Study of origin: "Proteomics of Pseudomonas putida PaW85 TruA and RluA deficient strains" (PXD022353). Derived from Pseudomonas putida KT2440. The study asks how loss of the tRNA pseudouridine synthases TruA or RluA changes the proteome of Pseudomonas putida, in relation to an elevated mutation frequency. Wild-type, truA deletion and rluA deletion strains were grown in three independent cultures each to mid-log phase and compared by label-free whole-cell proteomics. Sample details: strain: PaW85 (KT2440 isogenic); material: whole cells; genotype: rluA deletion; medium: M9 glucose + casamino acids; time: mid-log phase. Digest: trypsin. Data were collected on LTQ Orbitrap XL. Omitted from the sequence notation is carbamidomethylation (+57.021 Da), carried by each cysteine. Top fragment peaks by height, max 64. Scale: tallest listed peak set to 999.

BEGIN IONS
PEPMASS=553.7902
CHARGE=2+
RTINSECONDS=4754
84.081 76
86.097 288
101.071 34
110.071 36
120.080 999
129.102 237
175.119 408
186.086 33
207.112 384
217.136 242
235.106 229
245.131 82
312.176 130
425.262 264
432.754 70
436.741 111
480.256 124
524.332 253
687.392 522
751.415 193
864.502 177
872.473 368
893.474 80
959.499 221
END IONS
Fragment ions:
175.119: y1
312.176: y2
425.262: y3
524.332: y4
687.392: y5
872.473: y7
436.741: y7^2
959.499: y8
480.256: y8^2
235.106: b2
207.112: a2
186.086: internal GQ
86.097: immonium L/I
101.071: immonium Q
110.071: immonium H
120.080: immonium F
Top hit: FSGQYVLHR, 99%
Formula: C51H75N15O13
Monoisotopic mass: 1105.5669 Da
Explained intensity: 79%
Cleavages seen: 7 of 8
Protein: Thioesterase putative domain-containing protein (PP_0262, Q88R72)
Position in protein: 143-151
Organism: Pseudomonas putida
Neutral mass: 1105.566 Da